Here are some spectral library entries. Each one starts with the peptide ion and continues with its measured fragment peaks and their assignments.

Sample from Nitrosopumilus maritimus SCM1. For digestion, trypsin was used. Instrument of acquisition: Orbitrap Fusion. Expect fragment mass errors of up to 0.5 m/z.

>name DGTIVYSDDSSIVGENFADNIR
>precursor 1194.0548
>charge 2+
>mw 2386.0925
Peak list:
  256.1|147 [b3-H2O]
  274.1|278 [b3]
  328.2|150
  341.2|154
  355.2|122
  359.2|111 [a4]
  369.2|274 [b4-H2O]
  375.2|109
  387.2|360 [b4]
  401.2|114
  402.1|121 [y3]
  440.3|107
  458.3|103 [a5]
  466.3|105
  468.3|96 [b5-H2O]
  474.2|140
  481.2|112
  486.3|275 [b5]
  487.2|95 [b5 13C]
  517.2|106 [y4]
  547.2|98
  560.2|104
  568.3|95
  587.3|113
  588.4|203 [y5]
  649.3|96 [b6]
  682.3|116
  690.4|100
  700.4|143
  750.3|144
  815.9|177
  816.5|237
  833.5|192 [b8-H2O]
  834.4|161
  849.5|317 [y7]
  908.5|102
  951.6|112 [y17^2+]
  957.5|255
  958.6|125
  978.5|149 [y8]
  1017.5|105 [y9-H2O]
  1035.6|1000 [y9]
  1036.6|334 [y9 13C]
  1122.5|113 [b11-H2O]
  1134.6|592 [y10]
  1135.6|333 [y10 13C]
  1162.1|142
  1162.5|116
  1163.1|113
  1189.6|97
  1247.7|214 [y11]
  1334.7|205 [y12]
  1335.6|97 [y12 13C]
  1421.8|121 [y13]
  1422.7|125 [y13 13C]
  1536.7|183 [y14]
  1629.9|149
  1630.9|217
  1631.9|152
  1651.8|117 [y15]
  1738.8|180 [y16]
  1739.8|229 [y16 13C]
  1901.9|271 [y17]
  1902.7|112 [y17 13C]
Conf.: 99%

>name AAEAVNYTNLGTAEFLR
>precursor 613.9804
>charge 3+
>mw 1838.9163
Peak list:
  143.1|299 [b2]
  173.1|130
  175.1|123 [y1]
  182.1|95
  183.1|69
  186.1|75
  200.2|89
  201.1|174
  214.1|98
  228.2|144
  229.2|63
  235.2|193
  250.1|85
  253.2|67
  254.2|76 [b3-H2O]
  263.1|139
  272.1|245 [b3]
  278.1|65
  285.2|81
  288.2|77 [y2]
  343.2|317 [b4]
  344.2|80
  361.2|100
  371.2|67
  401.2|119
  414.3|79 [a5]
  435.3|217 [y3]
  442.3|119 [b5]
  556.3|67 [b6]
  564.3|400 [y4]
  565.3|81 [y4 13C]
  635.4|436 [y5]
  636.4|136 [y5 13C]
  697.5|67
  702.3|70 [b7-NH3]
  719.4|106 [b7]
  720.4|76
  736.5|313 [y6]
  737.4|128 [y6 13C]
  758.5|66
  765.5|101
  772.5|178
  775.5|354 [y7-H2O]
  776.4|208
  793.5|1000 [y7]
  794.5|461 [y7 13C]
  795.4|63
  866.5|217
  888.5|124 [y8-H2O]
  889.5|81 [y8-H2O 13C]
  901.6|188
  906.6|144 [y8]
  934.4|97 [b9]
  939.5|89
  965.6|77
  1000.7|176
  1002.6|157 [y9-H2O]
  1003.6|99 [y9-H2O 13C]
  1020.6|194 [y9]
  1021.5|80 [y9 13C]
  1103.6|167 [y10-H2O]
  1104.6|94
  1121.6|96 [y10]
  1122.6|72 [y10 13C]
Conf.: 99%

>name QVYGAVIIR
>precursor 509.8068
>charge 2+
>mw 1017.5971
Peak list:
  101.2|51 [a1]
  120.1|94
  129.2|147
  130.1|48
  136.1|445 [imm Y]
  143.2|60
  147.2|37
  155.1|40
  159.1|50
  169.2|41
  171.2|36
  173.1|63
  175.2|151 [y1]
  182.2|282
  183.2|243
  187.2|56
  199.3|49
  200.3|436 [a2]
  201.2|51
  210.2|178 [b2-H2O]
  211.2|66
  221.2|66
  228.2|144 [b2]
  244.2|172
  245.2|75
  271.3|38 [y2-NH3]
  288.3|72 [y2]
  290.3|42
  292.2|55
  373.3|58 [b3-H2O]
  374.3|92 [b3-NH3]
  391.3|43 [b3]
  396.3|39 [y7^2+]
  401.4|197 [y3]
  402.4|50 [y3 13C]
  417.3|55
  431.3|172 [b4-NH3]
  442.3|34
  492.4|46
  500.5|227 [y4]
  500.9|502 [precursor-H2O^2+]
  501.4|480
  502.3|42
  527.9|78
  528.3|81
  564.4|35
  571.5|175 [y5]
  572.4|57 [y5 13C]
  577.4|37
  606.3|60
  628.5|629 [y6]
  629.5|224 [y6 13C]
  669.4|64
  670.4|61
  784.4|37
  785.4|63
  786.4|37
  791.6|1000 [y7]
  792.5|467 [y7 13C]
  883.5|34
  884.5|76
  885.4|36
  890.6|59 [y8]
  891.6|34 [y8 13C]
Conf.: 99%

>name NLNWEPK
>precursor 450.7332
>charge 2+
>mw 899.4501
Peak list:
  101.3|64
  102.1|72
  120.2|54
  129.2|194 [y1-H2O]
  130.2|106
  136.2|111
  141.2|66
  147.2|145 [y1]
  155.2|176
  158.2|68
  159.2|52
  173.2|205
  183.2|213
  200.2|932 [a2]
  201.2|234
  211.2|102 [b2-NH3]
  212.2|53
  213.1|61
  226.2|161 [y2-H2O]
  227.3|55
  228.2|212 [b2]
  235.2|70
  244.2|1000 [y2]
  245.2|127
  260.3|83
  273.2|72
  276.3|43
  284.2|52
  301.2|198
  308.2|53
  326.2|51
  342.2|63 [b3]
  355.2|247 [y3-H2O]
  356.3|52
  373.3|120 [y3]
  398.8|56
  399.3|44
  413.2|48
  424.3|46
  425.2|60
  430.2|144
  433.7|58
  434.3|78
  553.3|47
  559.3|172 [y4]
  560.3|49 [y4 13C]
  585.4|110
  586.4|47
  603.4|64
  623.3|44
  632.3|47
  637.4|80
  638.4|47
  656.4|130 [y5-NH3]
  657.4|48 [b5]
  673.3|559 [y5]
  674.4|229 [y5 13C]
  699.4|64
  716.5|64
  786.5|72 [y6]
  787.5|57
  796.5|409
  797.4|230
  800.4|59
Conf.: 99%